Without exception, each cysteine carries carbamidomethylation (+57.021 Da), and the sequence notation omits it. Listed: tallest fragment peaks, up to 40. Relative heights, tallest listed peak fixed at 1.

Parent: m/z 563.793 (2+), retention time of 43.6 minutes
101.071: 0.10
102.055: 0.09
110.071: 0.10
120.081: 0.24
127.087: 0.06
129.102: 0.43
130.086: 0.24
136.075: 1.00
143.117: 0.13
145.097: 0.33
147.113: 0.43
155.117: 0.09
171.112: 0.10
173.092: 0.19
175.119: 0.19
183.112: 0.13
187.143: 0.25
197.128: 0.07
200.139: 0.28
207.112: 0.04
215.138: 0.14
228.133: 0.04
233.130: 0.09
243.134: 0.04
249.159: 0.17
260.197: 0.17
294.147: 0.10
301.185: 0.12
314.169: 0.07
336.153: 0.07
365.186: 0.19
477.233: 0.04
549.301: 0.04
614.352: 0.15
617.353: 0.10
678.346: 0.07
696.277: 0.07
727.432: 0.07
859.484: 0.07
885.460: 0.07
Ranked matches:
  TAYLEAIAM[Oxidation]K (0.99)
Formula: C50H83N11O16S; Matched intensity: 60%; Backbone bonds with an ion: 7 of 9; From protein: Uncharacterized protein (PHATRDRAFT_42689, B7FP70); Location: 1565-1574; Organism: Phaeodactylum tricornutum; Neutral mass: 1125.571 Da; Order not fixed by the main ion series: T1-A2, A6-I7
Annotated peaks:
101.071: 0.10 [?]
102.055: 0.09 [imm E]
110.071: 0.10 [?]
120.081: 0.24 [?]
127.087: 0.06 [?]
129.102: 0.43 [y1-H2O]
130.086: 0.24 [y1-NH3]
136.075: 1.00 [imm Y]
143.117: 0.13 [?]
145.097: 0.33 [a2]
147.113: 0.43 [y1]
155.117: 0.09 [?]
171.112: 0.10 [?]
173.092: 0.19 [b2]
175.119: 0.19 [?]
183.112: 0.13 [?]
187.143: 0.25 [?]
197.128: 0.07 [?]
200.139: 0.28 [?]
207.112: 0.04 [?]
215.138: 0.14 [internal-LE-CO]
228.133: 0.04 [?]
233.130: 0.09 [?]
243.134: 0.04 [internal-LE]
249.159: 0.17 [?]
260.197: 0.17 [?]
294.147: 0.10 [y2]
301.185: 0.12 [y3-CH4SO]
314.169: 0.07 [internal-LEA]
336.153: 0.07 [b3]
365.186: 0.19 [y3]
477.233: 0.04 [internal-AYLE]
549.301: 0.04 [y5]
614.352: 0.15 [y6-CH4SO]
617.353: 0.10 [?]
678.346: 0.07 [y6]
696.277: 0.07 [?]
727.432: 0.07 [y7-CH4SO]
859.484: 0.07 [?]
885.460: 0.07 [?]

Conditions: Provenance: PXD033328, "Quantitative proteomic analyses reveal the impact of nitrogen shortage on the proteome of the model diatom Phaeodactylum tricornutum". The analysed material came from Phaeodactylum tricornutum. 20 µg protein stacked in NuPAGE gel, in-gel trypsin digestion, tip-based strong cation exchange into 4 fractions, C18 desalting; nanoLC (Reprosil C18, 140 min gradient) on Q Exactive HF, data-dependent MS/MS. Recorded for this sample: strain: Pt1 CCMP2561; material: cells; time: 7 days. Proteins were cut into peptides with trypsin. Measured on Q Exactive HF (HCD).